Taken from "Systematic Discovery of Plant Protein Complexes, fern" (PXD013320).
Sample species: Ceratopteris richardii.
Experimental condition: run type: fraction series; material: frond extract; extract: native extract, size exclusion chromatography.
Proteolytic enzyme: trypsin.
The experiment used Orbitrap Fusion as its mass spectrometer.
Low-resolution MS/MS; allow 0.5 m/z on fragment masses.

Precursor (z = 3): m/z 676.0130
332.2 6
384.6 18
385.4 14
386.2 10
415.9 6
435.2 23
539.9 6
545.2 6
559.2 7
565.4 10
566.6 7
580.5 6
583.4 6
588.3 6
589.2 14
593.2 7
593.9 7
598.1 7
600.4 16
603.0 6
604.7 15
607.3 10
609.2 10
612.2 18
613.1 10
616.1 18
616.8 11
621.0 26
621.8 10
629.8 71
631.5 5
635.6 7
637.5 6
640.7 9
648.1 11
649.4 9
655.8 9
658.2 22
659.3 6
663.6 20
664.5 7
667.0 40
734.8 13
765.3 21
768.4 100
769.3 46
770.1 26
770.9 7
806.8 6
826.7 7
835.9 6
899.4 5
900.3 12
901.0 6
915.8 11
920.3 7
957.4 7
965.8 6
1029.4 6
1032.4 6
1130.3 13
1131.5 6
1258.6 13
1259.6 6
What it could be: {"ILTKPDTGNNGFPAPSPDGK": "highly likely"}
Modifications: none
Precursor error: +0.2 ppm
Intensity explained: 27%
Annotation: 385.4 = b7(2+), 600.4 = y6, 621.0 = b12-18(2+) or y13-17(2+), 768.4 = y8, 769.3 = y8 isotope, 900.3 = y18(2+), 1258.6 = b12, 1259.6 = b12 isotope